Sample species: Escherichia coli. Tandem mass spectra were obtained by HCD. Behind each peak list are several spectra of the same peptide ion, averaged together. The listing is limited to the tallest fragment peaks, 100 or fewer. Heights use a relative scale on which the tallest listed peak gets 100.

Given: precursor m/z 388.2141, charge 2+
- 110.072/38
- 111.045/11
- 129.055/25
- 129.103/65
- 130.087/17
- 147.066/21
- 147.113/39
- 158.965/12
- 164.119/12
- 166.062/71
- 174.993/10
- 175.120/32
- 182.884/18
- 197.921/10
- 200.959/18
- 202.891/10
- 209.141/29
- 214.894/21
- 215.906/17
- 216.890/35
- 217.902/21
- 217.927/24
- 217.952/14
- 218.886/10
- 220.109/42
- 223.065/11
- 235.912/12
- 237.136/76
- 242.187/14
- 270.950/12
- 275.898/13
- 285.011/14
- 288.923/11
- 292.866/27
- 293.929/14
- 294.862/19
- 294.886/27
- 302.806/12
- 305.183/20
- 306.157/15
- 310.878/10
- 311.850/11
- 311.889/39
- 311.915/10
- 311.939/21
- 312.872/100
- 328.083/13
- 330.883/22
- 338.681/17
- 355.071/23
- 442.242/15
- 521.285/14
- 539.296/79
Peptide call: VHPHASK (high)
Modified residues: none; Chemical formula: C34H54N12O9; Backbone bonds with an ion: 5 of 6; Protein: Bifunctional polymyxin resistance protein ArnA (arnA, P77398); Residues: 247-253; Species: Escherichia coli
Peaks accounted for: 110.072 is imm. H | 129.103 is y1-H2O | 130.087 is y1-NH3 | 147.113 is y1 | 209.141 is a2 | 237.136 is b2 | 305.183 is y3 | 306.157 is b6-H2O^2 | 338.681 is y6^2 | 442.242 is y4 | 521.285 is y5-H2O | 539.296 is y5